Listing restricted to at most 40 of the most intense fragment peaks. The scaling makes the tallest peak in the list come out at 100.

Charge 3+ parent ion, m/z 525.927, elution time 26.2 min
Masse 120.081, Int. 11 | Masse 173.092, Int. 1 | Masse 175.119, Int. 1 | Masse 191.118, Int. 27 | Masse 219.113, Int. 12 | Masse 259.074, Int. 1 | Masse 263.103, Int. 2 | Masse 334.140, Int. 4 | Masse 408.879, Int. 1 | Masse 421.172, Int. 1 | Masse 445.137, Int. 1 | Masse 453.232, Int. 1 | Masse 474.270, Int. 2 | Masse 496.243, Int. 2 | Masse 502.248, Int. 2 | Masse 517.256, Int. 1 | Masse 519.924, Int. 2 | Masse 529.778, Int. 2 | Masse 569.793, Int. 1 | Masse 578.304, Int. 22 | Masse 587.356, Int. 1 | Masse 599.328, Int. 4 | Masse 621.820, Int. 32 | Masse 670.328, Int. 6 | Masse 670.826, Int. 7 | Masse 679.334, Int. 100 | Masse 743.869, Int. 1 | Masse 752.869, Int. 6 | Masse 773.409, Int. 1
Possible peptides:
#1 AFDSPSVFQRHER: 99%
Modifications: none
Molecular formula: C69H102N22O21
Calculated monoisotopic mass: 1574.7590 Da
Share of listed intensity explained: 94%
Backbone bonds with an ion: 6 of 12
Order taken from the database: S6-E12
Assigned peaks: 120.081 [imm(F)]; 175.119 [y1+]; 191.118 [a2+]; 219.113 [b2+]; 263.103 [internal FD]; 334.140 [b3+]; 421.172 [b4+]; 502.248 [y12+++]; 519.924 [parent-H2O+++]; 529.778 [y8++]; 569.793 [y9-NH3++]; 578.304 [y9++]; 621.820 [y10++]; 670.328 [y11-H2O++]; 670.826 [y11-NH3++]; 679.334 [y11++]; 743.869 [y12-H2O++]; 752.869 [y12++]

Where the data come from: Sample conditions: run type: standard. Fragment ions were generated by HCD. Source: synthetic peptides.